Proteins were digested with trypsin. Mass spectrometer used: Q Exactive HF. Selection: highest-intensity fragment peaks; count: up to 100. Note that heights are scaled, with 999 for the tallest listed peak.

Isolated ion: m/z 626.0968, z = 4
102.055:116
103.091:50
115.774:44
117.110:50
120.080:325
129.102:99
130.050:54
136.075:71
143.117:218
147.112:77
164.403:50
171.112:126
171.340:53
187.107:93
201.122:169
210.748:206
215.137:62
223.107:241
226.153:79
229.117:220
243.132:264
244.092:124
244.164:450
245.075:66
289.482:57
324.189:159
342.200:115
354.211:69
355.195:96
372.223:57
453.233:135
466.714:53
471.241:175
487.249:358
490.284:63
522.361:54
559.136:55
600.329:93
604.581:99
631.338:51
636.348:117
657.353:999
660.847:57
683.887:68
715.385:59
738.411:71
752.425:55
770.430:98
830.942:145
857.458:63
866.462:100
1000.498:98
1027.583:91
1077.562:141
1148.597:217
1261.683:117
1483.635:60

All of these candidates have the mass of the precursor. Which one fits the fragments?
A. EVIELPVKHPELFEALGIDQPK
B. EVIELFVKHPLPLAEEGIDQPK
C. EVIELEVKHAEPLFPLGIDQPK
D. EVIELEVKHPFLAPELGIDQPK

Candidate A, EVIELPVKHPELFEALGIDQPK.

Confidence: high, 99%
Ion assignments: 657.353 = y6+; 244.164 = y2+; 487.249 = y4+; 120.080 = immonium F; 243.132 = int. IE; 229.117 = b2+; 143.117 = int. LG-CO; 471.241 = b4+; 201.122 = a2+; 324.189 = b3-H2O+; 830.942 = b14++; 453.233 = b4-H2O+; 171.112 = int. LG; 244.092 = int. DQ; 636.348 = b11++; 102.055 = a1+; 342.200 = b3+; 866.462 = b15++; 129.102 = y1-H2O+; 770.430 = y7+; 355.195 = y3-NH3+; 600.329 = y5+; 1027.583 = b9-H2O+; 226.153 = y2-H2O+; 147.112 = y1+; 354.211 = y3-H2O+; 683.887 = b12-H2O++; 857.458 = b15-H2O++; 215.137 = int. IE-CO; 372.223 = y3+; 752.425 = y7-H2O+